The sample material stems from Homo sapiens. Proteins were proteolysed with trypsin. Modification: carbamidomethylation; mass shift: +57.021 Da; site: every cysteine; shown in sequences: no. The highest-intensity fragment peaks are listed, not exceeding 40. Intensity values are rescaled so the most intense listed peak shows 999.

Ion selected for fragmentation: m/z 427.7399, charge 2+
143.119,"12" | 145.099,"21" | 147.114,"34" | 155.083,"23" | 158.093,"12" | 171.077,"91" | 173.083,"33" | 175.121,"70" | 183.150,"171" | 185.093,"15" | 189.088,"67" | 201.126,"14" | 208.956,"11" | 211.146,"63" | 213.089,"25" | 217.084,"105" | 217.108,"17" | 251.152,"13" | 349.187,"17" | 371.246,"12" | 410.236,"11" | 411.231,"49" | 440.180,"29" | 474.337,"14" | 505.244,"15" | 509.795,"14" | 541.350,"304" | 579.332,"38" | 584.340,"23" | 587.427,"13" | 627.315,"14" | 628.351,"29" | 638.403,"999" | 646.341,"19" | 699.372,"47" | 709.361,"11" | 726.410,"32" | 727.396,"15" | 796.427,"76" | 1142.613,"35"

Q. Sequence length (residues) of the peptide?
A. Its length is 8 residues.

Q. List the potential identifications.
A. TDPLGPVR
Confidence: good, 90%

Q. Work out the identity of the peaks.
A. 155.083 (GP internal); 158.093 (y1-NH3); 175.121 (y1); 183.150 (PL-CO internal); 185.093 (DP-CO internal); 189.088 (a2); 211.146 (PL internal); 213.089 (DP internal); 217.084 (b2); 371.246 (y3); 541.350 (y5); 638.403 (y6)

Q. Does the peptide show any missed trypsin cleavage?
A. No, none.

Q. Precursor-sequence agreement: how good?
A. The error is -0.6 ppm, given a calculated m/z of 427.7402.

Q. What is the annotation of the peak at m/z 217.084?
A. For m/z 217.084, the assignment is b2: the first 2 residues (TD), charge 1+.

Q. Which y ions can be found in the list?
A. y1, y3, y5 and y6.